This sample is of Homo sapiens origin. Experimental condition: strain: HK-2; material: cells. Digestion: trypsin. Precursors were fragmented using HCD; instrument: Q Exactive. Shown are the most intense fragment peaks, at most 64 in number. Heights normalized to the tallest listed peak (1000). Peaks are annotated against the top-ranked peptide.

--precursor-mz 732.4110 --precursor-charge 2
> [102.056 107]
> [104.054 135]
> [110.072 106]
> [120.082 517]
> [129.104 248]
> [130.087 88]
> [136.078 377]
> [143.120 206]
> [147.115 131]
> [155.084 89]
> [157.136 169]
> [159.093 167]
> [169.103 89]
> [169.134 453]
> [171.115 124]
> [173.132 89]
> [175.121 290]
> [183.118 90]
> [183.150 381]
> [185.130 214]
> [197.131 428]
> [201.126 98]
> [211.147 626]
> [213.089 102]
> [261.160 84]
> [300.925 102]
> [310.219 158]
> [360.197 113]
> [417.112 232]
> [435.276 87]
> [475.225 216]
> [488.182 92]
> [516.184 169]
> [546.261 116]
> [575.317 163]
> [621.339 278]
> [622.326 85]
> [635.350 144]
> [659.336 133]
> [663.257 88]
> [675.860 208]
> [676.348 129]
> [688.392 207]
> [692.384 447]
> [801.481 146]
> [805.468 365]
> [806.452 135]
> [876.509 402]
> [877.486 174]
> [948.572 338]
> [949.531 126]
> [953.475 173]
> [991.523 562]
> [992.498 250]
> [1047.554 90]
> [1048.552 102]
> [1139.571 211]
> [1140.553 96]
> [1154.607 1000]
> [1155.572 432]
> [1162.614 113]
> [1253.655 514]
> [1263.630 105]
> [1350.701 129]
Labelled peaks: 175.121: y1; 435.276: y3; 621.339: y5; 692.384: y6; 805.468: y7; 876.509: y8; 991.523: y9; 1154.607: y10; 1253.655: y11; 1350.701: y12; 675.860: y12^2; 211.147: b2; 310.219: b3; 659.336: b6; 183.150: a2; 360.197: int. PVY; 475.225: int. PVYD; 546.261: int. PVYDA; 102.056: immonium E; 120.082: immonium F; 136.078: immonium Y
First choice: LPVYDALAGEFIR
Confidence: 99%
Also possible: none found
Mods: none
Theoretical neutral mass: 1462.7820 Da
Precursor error: +17.4 ppm
Share of listed intensity explained: 50%
Backbone bonds with an ion: 10 of 12
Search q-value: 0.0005
Protein: Endoplasmic reticulum resident protein 29 (ERP29, P30040)
Protein positions: 158-170
Organism: Homo sapiens
Neutral mass: 1462.807 Da
Termini: one end was not made by the enzyme